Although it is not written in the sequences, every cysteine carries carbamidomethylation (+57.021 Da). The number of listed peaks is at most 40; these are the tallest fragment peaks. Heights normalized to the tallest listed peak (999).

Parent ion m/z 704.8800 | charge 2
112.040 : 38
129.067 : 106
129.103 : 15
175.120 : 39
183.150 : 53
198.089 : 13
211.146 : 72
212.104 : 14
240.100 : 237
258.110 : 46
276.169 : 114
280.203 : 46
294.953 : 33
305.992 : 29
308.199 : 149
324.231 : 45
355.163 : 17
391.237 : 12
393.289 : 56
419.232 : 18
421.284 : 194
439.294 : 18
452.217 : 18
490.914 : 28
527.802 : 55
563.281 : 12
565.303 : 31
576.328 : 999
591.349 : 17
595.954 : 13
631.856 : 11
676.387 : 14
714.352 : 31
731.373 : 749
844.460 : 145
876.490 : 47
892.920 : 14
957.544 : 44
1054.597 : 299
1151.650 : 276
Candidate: [Acetyl]-SQPPLLPASAETR
Est. probability: 99%
Not ruled out: nothing close
Modifications: acetylation on the N-terminus
Molecular formula: C61H101N17O21
Intensity explained: 87%
Bond coverage: 8 of 12
Protein match: Dedicator of cytokinesis protein 9 (DOCK9, Q9BZ29)
Residues: 2-14
Species: Homo sapiens
Observed mass: 1407.745 Da
Assignments: 175.120 (y1) | 183.150 (internal PL-CO) | 211.146 (internal PL) | 240.100 (b2-H2O) | 258.110 (b2) | 276.169 (y2) | 308.199 (internal PPL) | 324.231 (internal PLL) | 355.163 (b3) | 421.284 (internal PPLL) | 452.217 (b4) | 527.802 (y10²⁺) | 563.281 (y5) | 565.303 (b5) | 576.328 (y11²⁺) | 714.352 (y7-NH3) | 731.373 (y7) | 844.460 (y8) | 957.544 (y9) | 1054.597 (y10) | 1151.650 (y11)

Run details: Origin (species): Homo sapiens. Digestion was done with trypsin. Fragmentation type: HCD.